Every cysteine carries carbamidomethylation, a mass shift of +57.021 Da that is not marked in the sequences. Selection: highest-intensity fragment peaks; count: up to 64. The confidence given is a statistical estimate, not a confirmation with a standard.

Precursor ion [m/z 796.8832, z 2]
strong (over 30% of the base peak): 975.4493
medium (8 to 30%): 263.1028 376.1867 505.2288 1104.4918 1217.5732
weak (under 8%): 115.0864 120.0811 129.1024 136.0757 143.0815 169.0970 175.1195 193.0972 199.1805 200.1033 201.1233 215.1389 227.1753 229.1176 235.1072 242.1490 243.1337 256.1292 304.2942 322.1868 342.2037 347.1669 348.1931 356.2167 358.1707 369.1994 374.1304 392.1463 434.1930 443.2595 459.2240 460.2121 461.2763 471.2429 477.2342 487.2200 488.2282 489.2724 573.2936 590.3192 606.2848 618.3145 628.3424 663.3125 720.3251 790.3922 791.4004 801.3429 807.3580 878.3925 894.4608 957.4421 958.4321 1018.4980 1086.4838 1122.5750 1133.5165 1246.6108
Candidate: FDILEPASGGTASGDR (confident, 99%)
Molecular formula: C67H105N19O26
Monoisotopic mass: 1591.7478 Da
Precursor error: +2.5 ppm
Matched intensity: 81%
Bond coverage: 12 of 15
Protein: DNA sliding clamp PCNA (TGGT1_247460, A0A125YTT0)
Neutral mass: 1591.752 Da
Residues the ladder does not order: F1-D2, T11-A12, G14-D15
Fragment matches: immonium F (120.0811), int. PA (169.0970), y1 (175.1195), int. IL-28 (199.1805), int. DI-28 (201.1233), int. LE-28 (215.1389), int. IL (227.1753), int. DI (229.1176), a2 (235.1072), int. LE (243.1337), int. PAS (256.1292), b2 (263.1028), int. DIL (342.2037), y3 (347.1669), a3 (348.1931), int. ILE (356.2167), b3-18 (358.1707), b3 (376.1867), y4 (434.1930), a4 (461.2763), int. DILE (471.2429), y5-18 (487.2200), y11^2 (488.2282), b4 (489.2724), a5 (590.3192), y6 (606.2848), b5 (618.3145), y7 (663.3125), y8 (720.3251), y9 (807.3580), y10 (878.3925), y11-18 (957.4421), y11-17 (958.4321), y11 (975.4493), y12-18 (1086.4838), y12 (1104.4918), y13 (1217.5732), b13 (1246.6108)

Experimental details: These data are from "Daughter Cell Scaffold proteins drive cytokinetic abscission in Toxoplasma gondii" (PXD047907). Organism of origin: Toxoplasma gondii GT1. Sample conditions: material: tachyzoites. The digest was prepared with trypsin. The mass spectrometer was Q Exactive.